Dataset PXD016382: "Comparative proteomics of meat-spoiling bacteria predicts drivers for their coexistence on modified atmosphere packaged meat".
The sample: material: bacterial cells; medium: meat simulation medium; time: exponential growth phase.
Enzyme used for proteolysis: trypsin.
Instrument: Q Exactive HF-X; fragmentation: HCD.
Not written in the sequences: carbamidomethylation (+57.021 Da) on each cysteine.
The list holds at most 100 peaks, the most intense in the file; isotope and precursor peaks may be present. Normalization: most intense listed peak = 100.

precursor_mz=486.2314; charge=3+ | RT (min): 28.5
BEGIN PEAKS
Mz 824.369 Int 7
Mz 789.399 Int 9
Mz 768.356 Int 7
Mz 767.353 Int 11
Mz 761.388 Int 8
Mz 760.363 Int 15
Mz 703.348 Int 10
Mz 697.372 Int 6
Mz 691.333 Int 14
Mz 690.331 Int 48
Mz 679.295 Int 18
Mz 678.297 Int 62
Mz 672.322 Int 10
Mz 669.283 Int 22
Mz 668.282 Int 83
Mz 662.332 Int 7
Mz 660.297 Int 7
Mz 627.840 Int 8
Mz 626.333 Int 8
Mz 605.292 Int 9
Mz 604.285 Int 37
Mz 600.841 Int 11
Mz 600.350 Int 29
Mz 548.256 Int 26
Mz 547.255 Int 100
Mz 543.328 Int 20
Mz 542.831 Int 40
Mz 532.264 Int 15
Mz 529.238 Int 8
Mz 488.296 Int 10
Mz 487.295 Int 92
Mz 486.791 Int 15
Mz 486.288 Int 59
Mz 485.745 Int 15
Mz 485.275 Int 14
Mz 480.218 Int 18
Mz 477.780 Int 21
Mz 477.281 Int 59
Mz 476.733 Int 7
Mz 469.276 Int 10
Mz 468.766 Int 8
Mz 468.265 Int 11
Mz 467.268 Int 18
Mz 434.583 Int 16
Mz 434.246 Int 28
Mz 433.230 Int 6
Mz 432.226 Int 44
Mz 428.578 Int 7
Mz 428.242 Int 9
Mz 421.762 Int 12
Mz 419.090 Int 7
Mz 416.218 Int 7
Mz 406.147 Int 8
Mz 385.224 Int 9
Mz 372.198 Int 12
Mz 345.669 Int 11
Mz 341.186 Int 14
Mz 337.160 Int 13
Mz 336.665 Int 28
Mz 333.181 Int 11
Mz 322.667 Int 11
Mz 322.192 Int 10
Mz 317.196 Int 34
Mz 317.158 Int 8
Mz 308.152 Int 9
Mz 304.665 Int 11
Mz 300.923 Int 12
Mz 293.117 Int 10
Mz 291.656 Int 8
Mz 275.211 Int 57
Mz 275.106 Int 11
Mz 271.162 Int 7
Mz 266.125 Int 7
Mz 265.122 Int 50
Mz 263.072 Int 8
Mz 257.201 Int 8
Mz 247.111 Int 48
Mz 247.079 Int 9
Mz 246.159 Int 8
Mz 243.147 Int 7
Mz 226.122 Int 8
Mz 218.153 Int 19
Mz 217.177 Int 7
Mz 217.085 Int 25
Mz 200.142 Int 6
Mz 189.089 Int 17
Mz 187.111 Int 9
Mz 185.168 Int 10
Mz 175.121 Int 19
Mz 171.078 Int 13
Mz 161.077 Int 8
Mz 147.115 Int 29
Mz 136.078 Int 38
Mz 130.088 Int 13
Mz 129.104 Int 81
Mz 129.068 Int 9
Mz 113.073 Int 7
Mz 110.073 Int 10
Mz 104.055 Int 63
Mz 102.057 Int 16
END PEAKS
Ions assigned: y1 +K 147.115 | y2 +A 218.153 | y3 +D 333.181 | y4 +M(ox) 480.218 | y6 +GM 668.282 | y7 +V 767.353 | y8 +G 824.369 | b3 +LRD 385.224 | b4 +M(ox) 532.264 | b5++ +T 317.158 | b6 +G 690.331 | b6++ 345.669 | b7 +V 789.399 | y1-H2O 129.104 | y1-NH3 130.088 | y2-H2O 200.142 | y4-CH4SO 416.218 | y6-CH4SO 604.285 | y7-CH4SO 703.348 | b4-CH4SO 468.265 | b5-H2O++ 308.152 | b6-CH4SO 626.333 | b6-H2O 672.322 | b6-H2O++ 336.665 | b6-NH3++ 337.160 | a6 662.332 | imm(M) 104.055 | y6-CH4SO M+1 605.292 | y6 M+1 669.283 | b6 M+1 691.333 | y7 M+1 768.356
Sequence: LRDM(ox)TGVGMM(ox)DAK
Confidence in the match: 0.95
Other candidates: none
PTMs: oxidation on M4 and oxidation on M10; Molecular formula: C57H101N17O21S3; Precursor error: +14.0 ppm; Matched intensity: 32%; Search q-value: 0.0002; Order taken from the database: L1-D3, G8-M9
Probable co-eluting peptide: EYMDDAAR (2+, m/z 485.71): y1 175.121 | y2 246.159 | b2 293.117 | y3 317.196 | y4 432.226 | y5 547.255 | y6 678.297